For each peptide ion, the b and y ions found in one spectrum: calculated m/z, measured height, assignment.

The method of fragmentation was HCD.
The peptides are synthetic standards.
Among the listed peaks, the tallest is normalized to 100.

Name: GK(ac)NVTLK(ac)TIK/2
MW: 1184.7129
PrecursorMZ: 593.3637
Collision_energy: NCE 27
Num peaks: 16
147.113 7 y1
228.134 66 b2
260.197 4 y2
342.177 30 b3
361.245 12 y3
413.245 10 b7 2+
441.246 19 b4
531.350 14 y4
542.293 3 b5
564.853 6 y9 2+
644.434 17 y5
655.377 2 b6
745.482 68 y6
825.483 2 b7
844.550 29 y7
958.593 100 y8

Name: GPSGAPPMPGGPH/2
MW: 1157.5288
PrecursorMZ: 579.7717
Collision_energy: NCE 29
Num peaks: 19
155.081 6 b2
156.077 26 y1
242.114 8 b3
253.130 4 y2
299.135 5 b4
310.151 3 y3
346.663 3 y7 2+
367.172 2 y4
370.172 28 b5
395.189 32 y8 2+
464.225 23 y5
467.225 3 b6
595.266 4 y6
692.318 12 y7
695.318 3 b8
789.371 100 y8
860.408 4 y9
917.430 6 y10
1004.462 8 y11

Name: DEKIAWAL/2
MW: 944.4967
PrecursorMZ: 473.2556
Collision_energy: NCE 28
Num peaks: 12
132.102 100 y1
203.139 44 y2
245.077 14 b2
372.190 12 b6 2+
373.172 6 b3
389.218 4 y3
407.708 9 b7 2+
486.256 13 b4
557.293 26 b5
701.434 14 y6
743.372 36 b6
814.409 39 b7

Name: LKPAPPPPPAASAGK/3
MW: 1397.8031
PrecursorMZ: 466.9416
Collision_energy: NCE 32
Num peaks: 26
147.113 5 y1
204.134 4 y2
242.186 9 b2
254.168 49 b5 2+
275.171 5 y3
301.169 4 y7 2+
302.694 95 b6 2+
339.239 10 b3
349.695 16 y8 2+
351.221 22 b7 2+
362.203 9 y4
398.222 21 y9 2+
399.747 2 b8 2+
410.276 6 b4
433.241 9 y5
446.748 22 y10 2+
495.274 30 y11 2+
504.278 9 y6
507.329 41 b5
601.330 90 y7
604.382 15 b6
698.383 100 y8
701.434 2 b7
795.436 44 y9
892.489 11 y10
989.541 2 y11

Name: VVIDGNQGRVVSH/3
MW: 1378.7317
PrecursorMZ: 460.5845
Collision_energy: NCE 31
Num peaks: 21
156.077 90 y1
199.144 44 b2
243.109 40 y2
312.228 1 b3
327.688 4 y6 2+
342.177 5 y3
391.717 3 y7 2+
441.246 2 y4
448.738 5 y8 2+
470.254 1 b9 2+
477.249 50 y9 2+
534.763 70 y10 2+
591.305 100 y11 2+
597.347 2 y5
640.839 14 y12 2+
654.368 11 y6
782.427 6 y7
896.470 3 y8
939.501 15 b9
953.491 8 y9
1068.518 9 y10

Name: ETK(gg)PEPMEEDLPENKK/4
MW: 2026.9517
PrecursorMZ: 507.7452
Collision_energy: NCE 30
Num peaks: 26
147.113 11 y1
231.098 7 b2
275.208 4 y2
308.177 31 y5 2+
364.719 18 y6 2+
389.251 11 y3
398.695 1 b6 2+
422.232 2 y7 2+
443.883 24 y11 3+
473.235 13 b3
486.753 8 y8 2+
518.293 7 y4
551.275 19 y9 2+
570.288 2 b4
599.961 2 y14 3+
615.346 85 y5
616.795 26 y10 2+
665.321 100 y11 2+
699.331 6 b5
728.430 13 y6
729.843 2 y12 2+
778.369 4 y13 2+
843.457 13 y7
972.500 11 y8
1101.542 13 y9
1232.583 5 y10

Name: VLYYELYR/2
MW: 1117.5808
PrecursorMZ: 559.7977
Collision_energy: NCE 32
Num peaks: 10
175.119 7 y1
213.160 29 b2
338.182 4 y2
376.223 3 b3
451.266 12 y3
453.721 1 y6 2+
580.309 24 y4
743.372 46 y5
906.436 100 y6
1019.520 14 y7